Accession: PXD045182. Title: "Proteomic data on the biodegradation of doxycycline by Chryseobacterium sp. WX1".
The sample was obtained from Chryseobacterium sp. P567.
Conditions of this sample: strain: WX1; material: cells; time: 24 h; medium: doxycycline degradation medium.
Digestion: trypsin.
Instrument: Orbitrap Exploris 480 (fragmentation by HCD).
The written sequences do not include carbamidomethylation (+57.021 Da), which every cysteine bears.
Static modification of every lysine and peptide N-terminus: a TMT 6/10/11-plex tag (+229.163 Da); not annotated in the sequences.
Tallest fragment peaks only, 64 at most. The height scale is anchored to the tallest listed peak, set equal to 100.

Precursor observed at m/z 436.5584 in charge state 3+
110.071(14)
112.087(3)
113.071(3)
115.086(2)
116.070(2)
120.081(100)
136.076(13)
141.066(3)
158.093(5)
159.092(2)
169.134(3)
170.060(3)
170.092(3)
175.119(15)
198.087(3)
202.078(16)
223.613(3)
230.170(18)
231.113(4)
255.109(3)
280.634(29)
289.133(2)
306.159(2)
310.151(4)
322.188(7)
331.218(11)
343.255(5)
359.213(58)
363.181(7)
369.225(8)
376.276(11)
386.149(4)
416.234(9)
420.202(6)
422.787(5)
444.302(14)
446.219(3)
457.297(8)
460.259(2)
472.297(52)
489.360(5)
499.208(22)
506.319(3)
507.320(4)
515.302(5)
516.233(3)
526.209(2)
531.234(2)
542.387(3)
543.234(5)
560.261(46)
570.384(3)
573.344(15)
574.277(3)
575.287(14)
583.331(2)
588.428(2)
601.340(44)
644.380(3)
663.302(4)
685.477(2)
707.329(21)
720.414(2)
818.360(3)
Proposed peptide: ELEFGT[Dehydrated]GGMR, probability 90%
Mods: dehydration on T6
Monoisotopic mass: 1306.6543 Da
Error: -0.7 ppm
Precursor neutral mass: 1306.653 Da
Stretches of unproven order: G5-T6
Labelled peaks: y1 +R 175.119, y2 +M 306.159, y3 +G 363.181, y4 +G 420.202, y6 +GT[Dehydrated] 560.261, y6^2 280.634, y7 +F 707.329, b1 +E 359.213, b2 +L 472.297, b3 +E 601.340, y1-NH3 158.093, y2-NH3 289.133, y6-NH3 543.234, y8-H2O 818.360, b3-H2O 583.331, a1 331.218, a2 444.302, a3 573.344, internal GT[Dehydrated]-CO 113.071, internal GT[Dehydrated] 141.066, internal GT[Dehydrated]G 198.087, internal GT[Dehydrated]GG 255.109, R-NH3 immonium 112.087, F immonium 120.081, whole tag 230.170